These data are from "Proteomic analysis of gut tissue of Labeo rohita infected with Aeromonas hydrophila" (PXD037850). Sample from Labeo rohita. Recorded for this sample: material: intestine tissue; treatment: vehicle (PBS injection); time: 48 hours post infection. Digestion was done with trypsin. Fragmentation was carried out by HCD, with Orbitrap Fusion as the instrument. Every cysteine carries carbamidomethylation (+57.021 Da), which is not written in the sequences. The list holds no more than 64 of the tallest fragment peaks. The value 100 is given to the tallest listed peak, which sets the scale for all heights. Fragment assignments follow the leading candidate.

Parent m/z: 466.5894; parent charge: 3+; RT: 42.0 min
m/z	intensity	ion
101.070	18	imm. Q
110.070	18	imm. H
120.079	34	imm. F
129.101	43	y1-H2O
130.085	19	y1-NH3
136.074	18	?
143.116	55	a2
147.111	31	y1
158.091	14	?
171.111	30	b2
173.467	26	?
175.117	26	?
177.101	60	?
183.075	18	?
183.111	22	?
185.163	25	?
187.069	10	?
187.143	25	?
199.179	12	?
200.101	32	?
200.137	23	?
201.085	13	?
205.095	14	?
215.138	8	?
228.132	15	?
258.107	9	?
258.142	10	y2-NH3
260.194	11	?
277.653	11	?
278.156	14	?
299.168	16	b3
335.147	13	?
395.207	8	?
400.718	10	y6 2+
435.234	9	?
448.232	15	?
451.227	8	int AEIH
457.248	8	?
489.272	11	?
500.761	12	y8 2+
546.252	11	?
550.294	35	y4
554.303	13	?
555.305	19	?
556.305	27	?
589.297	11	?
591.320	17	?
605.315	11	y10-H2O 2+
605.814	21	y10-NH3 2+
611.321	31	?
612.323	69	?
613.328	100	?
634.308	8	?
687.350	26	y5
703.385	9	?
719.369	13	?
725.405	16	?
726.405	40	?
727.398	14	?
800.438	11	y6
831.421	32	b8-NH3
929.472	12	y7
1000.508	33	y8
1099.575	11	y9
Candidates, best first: {"VAQVAEIHFQQK": "99%"}
Monoisotopic mass: 1396.7463 Da
Precursor mass error: +0.1 ppm
Explained intensity: 36%
Bonds covered: 8 of 11
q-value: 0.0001